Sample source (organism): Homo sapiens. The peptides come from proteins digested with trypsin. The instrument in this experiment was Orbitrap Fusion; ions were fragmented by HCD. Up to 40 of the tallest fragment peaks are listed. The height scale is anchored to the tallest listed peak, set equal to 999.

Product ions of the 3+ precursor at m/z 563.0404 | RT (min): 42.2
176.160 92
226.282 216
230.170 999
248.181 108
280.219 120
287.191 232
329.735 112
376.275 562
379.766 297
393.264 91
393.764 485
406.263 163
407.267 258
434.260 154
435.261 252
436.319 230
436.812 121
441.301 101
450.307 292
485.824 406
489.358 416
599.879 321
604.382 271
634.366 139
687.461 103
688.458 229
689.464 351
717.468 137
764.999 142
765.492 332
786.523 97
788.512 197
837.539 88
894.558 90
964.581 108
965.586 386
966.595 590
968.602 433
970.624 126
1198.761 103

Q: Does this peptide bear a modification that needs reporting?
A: Yes, it is modified: a TMT 6/10/11-plex tag on the N-terminus, a TMT 6/10/11-plex tag on K1 and a TMT 6/10/11-plex tag on K9.

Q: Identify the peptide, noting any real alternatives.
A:
- [TMT6plex]-K[TMT6plex]AQIAIDIK[TMT6plex] (prob. 0.99)

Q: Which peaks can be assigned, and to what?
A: y1 = 376.275, y2 = 489.358, y3 = 604.382, y4 = 717.468, y5 = 788.512, b2^2 = 329.735, b3 = 786.523, b3^2 = 393.764, b4^2 = 450.307, b5^2 = 485.824, b7 = 1198.761, b7^2 = 599.879, b4-H2O^2 = 441.301, cleaved tag = 230.170

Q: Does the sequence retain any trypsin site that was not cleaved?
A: 1: after K1.